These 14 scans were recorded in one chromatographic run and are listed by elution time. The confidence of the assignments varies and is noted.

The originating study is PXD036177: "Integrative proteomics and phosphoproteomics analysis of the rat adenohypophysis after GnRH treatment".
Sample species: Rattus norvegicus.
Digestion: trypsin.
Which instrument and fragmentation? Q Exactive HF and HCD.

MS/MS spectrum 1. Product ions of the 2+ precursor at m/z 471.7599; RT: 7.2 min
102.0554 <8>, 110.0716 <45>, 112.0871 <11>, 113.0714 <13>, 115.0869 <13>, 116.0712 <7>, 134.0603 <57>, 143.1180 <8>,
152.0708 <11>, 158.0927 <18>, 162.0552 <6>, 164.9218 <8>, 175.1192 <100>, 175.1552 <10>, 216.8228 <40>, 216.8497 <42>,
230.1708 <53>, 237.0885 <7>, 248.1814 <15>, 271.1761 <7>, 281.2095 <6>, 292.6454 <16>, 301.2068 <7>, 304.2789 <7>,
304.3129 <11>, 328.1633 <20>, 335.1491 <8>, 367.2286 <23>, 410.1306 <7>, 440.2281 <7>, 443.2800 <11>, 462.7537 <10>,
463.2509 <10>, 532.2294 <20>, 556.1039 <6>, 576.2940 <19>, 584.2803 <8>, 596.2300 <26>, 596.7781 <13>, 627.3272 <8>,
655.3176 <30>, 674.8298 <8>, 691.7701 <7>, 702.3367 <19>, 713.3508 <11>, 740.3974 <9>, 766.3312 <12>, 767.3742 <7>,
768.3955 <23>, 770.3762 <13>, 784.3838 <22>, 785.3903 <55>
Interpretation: unassigned

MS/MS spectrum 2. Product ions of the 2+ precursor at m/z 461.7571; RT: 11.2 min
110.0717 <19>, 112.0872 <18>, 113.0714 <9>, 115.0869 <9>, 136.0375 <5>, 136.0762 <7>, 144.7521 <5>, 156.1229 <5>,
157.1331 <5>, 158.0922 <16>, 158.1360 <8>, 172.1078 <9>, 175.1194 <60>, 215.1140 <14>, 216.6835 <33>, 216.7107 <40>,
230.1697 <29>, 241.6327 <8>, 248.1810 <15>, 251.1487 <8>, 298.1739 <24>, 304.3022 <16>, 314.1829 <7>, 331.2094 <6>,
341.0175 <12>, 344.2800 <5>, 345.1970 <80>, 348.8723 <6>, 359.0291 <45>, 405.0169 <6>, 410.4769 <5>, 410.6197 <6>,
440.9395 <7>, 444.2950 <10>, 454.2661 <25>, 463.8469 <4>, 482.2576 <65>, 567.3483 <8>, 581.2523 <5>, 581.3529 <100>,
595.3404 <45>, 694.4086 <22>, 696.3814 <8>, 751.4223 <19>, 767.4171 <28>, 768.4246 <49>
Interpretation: no peptide assigned

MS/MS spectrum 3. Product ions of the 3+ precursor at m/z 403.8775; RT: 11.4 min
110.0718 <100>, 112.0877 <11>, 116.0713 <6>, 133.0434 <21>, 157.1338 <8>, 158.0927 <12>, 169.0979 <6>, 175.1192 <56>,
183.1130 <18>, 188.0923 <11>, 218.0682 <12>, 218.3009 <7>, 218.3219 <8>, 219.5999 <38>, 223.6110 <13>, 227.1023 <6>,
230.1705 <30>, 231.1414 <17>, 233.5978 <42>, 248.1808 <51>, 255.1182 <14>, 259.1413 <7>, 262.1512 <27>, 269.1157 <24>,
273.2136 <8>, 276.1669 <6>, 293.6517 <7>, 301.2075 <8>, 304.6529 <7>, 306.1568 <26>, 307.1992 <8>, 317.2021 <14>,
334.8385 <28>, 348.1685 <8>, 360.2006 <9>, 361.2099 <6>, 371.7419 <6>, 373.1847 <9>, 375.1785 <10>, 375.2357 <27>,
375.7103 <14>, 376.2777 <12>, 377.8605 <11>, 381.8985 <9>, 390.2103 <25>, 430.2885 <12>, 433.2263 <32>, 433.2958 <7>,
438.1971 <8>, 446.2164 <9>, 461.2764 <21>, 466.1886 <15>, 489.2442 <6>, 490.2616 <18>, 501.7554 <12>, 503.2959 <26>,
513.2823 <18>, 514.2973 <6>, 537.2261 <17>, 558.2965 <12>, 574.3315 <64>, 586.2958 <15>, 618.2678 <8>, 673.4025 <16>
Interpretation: unassigned

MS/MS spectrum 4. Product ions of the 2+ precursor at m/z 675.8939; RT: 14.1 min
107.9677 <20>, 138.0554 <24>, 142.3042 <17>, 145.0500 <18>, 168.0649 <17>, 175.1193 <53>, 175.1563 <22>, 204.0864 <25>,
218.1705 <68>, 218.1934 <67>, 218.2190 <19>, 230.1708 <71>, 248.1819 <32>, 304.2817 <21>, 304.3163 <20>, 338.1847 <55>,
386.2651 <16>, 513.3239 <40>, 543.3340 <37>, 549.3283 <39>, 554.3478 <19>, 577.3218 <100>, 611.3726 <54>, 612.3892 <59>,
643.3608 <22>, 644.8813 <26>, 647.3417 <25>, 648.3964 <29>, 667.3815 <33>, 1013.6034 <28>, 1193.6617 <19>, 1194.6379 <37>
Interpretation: unknown

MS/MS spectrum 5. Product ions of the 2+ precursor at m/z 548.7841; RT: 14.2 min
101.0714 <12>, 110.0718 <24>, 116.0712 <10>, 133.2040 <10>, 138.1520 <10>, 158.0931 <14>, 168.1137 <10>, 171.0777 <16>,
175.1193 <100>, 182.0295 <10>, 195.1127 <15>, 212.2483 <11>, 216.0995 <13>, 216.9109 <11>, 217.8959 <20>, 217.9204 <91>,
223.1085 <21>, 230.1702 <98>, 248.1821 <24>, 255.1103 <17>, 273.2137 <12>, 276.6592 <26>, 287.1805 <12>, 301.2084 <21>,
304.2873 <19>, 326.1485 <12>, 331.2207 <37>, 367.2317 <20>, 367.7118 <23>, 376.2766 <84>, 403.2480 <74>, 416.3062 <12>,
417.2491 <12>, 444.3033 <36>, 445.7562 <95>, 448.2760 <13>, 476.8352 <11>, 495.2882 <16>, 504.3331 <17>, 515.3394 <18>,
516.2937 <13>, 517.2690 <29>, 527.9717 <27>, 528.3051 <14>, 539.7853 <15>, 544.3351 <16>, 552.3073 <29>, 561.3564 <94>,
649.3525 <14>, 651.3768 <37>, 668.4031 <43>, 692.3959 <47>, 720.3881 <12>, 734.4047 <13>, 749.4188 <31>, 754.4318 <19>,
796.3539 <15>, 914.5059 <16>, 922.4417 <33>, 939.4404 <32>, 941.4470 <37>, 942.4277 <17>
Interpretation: [+229.1629]-AFSNASDR (55%); or another sequence or form (45%)
Ion assignments:
  175.1193 y1
  230.1702 tag ion
  692.3959 a5
  922.4417 b7
  301.2084 b1
  796.3539 y7
  539.7853 prec-H2O 2+
  649.3525 b4
  158.0931 y1-NH3
  216.0995 y4-NH3 2+
  448.2760 b2
  273.2137 a1
  720.3881 b5

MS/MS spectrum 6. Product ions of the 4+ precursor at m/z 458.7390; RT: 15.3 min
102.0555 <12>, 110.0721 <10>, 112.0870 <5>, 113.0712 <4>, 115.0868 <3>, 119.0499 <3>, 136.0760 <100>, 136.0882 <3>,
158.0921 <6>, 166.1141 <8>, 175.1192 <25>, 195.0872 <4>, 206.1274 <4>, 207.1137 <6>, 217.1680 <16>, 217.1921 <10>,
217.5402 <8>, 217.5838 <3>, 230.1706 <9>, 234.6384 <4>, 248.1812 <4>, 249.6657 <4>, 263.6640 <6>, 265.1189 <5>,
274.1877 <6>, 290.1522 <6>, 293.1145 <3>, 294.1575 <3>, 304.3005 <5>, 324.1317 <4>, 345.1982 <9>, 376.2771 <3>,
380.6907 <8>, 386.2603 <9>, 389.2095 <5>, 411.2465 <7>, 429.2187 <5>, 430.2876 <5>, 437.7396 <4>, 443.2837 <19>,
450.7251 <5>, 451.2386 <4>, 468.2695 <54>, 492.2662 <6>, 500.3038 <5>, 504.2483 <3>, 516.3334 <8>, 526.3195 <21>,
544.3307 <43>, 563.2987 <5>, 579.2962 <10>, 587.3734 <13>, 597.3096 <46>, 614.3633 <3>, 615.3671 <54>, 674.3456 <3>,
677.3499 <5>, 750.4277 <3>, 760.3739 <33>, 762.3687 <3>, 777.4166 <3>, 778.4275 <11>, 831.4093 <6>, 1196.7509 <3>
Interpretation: not identified

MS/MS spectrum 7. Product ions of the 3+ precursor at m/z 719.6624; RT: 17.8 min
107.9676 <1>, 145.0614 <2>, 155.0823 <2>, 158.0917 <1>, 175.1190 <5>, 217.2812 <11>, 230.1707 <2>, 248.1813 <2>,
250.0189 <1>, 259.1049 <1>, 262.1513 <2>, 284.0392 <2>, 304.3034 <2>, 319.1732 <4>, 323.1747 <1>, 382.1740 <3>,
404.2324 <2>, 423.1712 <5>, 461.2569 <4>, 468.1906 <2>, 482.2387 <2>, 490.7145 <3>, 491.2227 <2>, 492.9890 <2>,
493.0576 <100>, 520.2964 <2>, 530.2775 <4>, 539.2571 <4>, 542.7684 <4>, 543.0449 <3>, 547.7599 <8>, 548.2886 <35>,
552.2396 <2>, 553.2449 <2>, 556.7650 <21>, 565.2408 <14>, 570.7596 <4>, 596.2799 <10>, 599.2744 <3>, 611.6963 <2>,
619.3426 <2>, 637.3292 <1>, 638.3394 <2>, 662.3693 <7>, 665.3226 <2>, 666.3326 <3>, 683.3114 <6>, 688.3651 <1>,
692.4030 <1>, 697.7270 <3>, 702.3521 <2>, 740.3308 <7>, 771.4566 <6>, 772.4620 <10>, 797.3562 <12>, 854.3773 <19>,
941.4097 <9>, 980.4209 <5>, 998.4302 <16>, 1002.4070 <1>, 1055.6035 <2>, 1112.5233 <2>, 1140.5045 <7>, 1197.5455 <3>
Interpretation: unidentified

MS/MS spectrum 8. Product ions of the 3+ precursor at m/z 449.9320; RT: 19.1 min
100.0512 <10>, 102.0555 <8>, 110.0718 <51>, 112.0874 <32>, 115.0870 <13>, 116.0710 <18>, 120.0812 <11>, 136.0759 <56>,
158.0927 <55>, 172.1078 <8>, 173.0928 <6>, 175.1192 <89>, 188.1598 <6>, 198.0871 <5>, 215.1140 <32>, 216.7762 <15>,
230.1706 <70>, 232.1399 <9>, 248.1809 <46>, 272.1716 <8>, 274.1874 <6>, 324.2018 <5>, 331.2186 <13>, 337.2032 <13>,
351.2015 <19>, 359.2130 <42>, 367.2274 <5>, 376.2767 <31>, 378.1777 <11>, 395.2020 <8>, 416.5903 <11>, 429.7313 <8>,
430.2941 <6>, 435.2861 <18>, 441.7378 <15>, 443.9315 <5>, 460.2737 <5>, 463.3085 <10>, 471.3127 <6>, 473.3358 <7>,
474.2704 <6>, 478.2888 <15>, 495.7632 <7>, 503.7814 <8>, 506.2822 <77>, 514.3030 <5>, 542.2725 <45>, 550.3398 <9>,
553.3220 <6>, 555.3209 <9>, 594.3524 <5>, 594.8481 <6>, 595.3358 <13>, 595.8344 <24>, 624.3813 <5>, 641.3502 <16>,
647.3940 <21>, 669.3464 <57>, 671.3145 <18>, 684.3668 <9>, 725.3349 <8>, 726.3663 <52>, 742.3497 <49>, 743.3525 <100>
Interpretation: [+229.1629]-RWEPSSK[+229.1629] (60%); or another sequence or form (40%)
Ion assignments:
  230.1706 tag ion
  112.0874 R-NH3 immonium
  376.2767 y1
  647.3940 y4
  351.2015 b3 2+
  463.3085 y2
  684.3668 b3-NH3
  550.3398 y3
  555.3209 b2-NH3
  102.0555 E immonium
  324.2018 y4 2+
  443.9315 prec-H2O 3+

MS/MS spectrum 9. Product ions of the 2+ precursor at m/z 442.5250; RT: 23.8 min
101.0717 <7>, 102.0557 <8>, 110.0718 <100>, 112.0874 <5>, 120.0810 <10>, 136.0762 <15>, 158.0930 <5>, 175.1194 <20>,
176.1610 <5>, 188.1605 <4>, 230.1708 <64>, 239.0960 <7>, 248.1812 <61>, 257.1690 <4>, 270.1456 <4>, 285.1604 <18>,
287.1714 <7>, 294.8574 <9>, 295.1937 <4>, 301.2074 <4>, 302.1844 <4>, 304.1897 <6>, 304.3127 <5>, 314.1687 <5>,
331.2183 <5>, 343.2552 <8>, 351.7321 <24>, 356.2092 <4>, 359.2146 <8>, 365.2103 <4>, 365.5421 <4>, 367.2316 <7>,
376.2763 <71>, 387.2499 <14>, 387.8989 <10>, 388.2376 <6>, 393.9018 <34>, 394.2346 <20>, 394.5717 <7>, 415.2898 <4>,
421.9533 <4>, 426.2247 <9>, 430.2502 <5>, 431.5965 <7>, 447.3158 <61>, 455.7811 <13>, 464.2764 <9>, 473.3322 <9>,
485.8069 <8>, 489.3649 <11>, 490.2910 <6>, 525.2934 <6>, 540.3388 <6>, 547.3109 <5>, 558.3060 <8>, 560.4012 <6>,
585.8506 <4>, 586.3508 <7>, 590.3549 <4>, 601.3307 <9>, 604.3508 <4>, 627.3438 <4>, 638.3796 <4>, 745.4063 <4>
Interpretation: no reliable match

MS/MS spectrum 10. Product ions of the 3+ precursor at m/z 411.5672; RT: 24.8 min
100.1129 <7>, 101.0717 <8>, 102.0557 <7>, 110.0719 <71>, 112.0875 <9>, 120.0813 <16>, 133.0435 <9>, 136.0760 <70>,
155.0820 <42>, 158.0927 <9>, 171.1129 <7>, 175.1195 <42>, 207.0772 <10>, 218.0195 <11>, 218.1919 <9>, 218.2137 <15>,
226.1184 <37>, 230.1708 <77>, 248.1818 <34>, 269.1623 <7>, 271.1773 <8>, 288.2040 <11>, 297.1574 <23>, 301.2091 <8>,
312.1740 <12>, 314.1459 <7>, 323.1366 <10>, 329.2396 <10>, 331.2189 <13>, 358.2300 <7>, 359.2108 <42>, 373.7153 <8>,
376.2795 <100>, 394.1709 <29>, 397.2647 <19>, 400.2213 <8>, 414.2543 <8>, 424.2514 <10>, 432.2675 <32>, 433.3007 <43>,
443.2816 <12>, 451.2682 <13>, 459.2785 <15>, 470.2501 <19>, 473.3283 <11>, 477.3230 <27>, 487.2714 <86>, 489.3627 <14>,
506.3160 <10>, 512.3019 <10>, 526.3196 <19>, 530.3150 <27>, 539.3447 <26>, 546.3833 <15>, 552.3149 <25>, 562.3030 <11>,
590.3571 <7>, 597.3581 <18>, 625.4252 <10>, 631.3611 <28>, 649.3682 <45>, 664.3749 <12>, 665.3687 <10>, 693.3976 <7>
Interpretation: [+229.1629]-EQPPTYLR (98%)
Molecular formula: C53[13C]4H90N13[15N]O16 | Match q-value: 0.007
Ion assignments:
  487.2714 b2
  230.1708 tag ion
  136.0760 Y immonium
  649.3682 y5
  359.2108 b1
  175.1195 y1
  631.3611 y5-H2O
  552.3149 y4
  470.2501 b2-NH3
  459.2785 a2
  331.2189 a1
  451.2682 y3
  288.2040 y2
  112.0875 R-NH3 immonium
  158.0927 y1-NH3
  271.1773 y2-NH3
  101.0717 Q immonium
  373.7153 y6 2+
  102.0557 E immonium

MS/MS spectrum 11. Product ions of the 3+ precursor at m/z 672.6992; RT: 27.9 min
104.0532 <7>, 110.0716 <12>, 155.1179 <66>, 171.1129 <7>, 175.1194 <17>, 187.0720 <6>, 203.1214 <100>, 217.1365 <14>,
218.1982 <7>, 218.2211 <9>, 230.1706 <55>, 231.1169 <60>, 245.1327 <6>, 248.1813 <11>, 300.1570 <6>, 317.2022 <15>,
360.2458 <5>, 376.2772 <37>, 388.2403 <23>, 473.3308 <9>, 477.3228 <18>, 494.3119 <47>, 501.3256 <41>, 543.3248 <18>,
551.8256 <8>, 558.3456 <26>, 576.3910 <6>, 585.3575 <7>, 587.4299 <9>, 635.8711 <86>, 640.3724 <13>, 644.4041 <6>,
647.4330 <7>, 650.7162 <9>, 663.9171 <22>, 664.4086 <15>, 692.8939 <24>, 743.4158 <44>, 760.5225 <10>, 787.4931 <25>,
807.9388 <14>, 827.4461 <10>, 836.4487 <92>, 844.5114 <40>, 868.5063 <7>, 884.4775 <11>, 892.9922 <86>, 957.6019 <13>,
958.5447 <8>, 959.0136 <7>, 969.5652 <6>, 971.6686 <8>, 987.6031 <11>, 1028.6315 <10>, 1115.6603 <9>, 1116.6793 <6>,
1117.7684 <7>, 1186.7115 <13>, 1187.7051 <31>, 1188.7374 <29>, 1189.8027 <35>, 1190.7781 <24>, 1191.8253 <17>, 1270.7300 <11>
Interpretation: no confident match
A peptide near this m/z would explain some peaks: [+229.1629]-SALGPNVTK[+229.1629], charge 2, m/z 672.92; its peaks: y1 376.2772, b2 388.2403, y2 477.3228, b3 501.3256, b4 558.3456, y3 576.3910, y5 787.4931, y6 844.5114, b7 868.5063, y8 1028.6315

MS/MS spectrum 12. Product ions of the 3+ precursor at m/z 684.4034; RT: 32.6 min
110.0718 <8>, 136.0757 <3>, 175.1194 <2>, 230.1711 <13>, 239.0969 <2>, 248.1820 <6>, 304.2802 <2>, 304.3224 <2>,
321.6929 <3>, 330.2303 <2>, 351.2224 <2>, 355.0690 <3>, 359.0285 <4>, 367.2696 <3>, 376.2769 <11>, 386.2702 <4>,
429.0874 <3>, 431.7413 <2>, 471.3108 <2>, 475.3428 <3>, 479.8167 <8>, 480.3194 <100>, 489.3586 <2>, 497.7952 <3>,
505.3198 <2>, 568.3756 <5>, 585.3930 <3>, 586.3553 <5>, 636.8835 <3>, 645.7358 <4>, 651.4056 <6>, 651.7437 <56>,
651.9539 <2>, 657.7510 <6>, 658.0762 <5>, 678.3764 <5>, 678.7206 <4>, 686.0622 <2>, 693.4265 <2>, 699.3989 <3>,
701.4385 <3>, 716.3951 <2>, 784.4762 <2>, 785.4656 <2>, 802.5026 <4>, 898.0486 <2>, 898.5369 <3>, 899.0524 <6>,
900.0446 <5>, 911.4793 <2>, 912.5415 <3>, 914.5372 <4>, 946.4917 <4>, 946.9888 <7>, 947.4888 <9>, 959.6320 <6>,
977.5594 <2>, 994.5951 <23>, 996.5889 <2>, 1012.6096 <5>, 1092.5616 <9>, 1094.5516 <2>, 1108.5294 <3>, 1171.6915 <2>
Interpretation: unknown

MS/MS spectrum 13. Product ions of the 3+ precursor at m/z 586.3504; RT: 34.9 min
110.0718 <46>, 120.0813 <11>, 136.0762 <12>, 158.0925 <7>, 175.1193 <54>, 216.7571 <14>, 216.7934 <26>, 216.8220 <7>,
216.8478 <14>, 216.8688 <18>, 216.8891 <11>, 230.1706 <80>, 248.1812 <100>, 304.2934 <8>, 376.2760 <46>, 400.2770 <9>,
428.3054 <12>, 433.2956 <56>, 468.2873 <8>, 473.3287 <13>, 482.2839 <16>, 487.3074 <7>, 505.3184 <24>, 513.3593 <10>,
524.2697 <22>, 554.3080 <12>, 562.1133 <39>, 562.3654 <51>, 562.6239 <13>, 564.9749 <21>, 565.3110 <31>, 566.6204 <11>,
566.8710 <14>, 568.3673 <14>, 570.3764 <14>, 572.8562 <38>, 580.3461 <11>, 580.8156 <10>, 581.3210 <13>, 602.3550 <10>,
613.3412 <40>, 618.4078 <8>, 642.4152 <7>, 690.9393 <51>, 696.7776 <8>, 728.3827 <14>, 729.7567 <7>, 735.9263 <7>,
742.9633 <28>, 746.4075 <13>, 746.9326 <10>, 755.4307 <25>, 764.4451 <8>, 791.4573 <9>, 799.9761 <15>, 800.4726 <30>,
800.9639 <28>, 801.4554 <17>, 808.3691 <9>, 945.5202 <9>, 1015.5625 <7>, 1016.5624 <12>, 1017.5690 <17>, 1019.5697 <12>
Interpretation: no peptide assigned

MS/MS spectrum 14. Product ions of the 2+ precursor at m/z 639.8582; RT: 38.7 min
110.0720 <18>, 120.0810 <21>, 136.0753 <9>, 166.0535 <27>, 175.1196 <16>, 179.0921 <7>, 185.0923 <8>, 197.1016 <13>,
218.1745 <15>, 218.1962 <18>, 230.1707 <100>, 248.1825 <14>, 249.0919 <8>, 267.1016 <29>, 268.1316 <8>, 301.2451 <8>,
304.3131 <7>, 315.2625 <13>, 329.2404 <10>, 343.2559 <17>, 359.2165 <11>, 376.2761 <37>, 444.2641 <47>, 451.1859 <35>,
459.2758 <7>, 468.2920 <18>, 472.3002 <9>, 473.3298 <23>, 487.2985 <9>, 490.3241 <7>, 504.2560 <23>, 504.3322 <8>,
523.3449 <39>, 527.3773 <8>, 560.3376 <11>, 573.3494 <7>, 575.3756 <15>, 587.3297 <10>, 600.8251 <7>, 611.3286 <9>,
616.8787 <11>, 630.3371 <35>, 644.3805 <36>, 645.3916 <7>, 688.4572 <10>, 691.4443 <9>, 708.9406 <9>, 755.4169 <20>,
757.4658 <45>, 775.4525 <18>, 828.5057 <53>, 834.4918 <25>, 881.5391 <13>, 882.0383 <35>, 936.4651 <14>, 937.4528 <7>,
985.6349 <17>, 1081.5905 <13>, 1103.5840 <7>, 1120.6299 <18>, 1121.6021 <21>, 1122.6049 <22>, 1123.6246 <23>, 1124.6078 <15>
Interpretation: [+229.1629]-IFGLDQNSR (25%); or another sequence or form (75%)
Ion assignments:
  230.1707 tag ion
  504.2560 y4
  120.0810 F immonium
  775.4525 b5
  343.2559 b1
  175.1196 y1
  936.4651 y8
  315.2625 a1
  490.3241 b2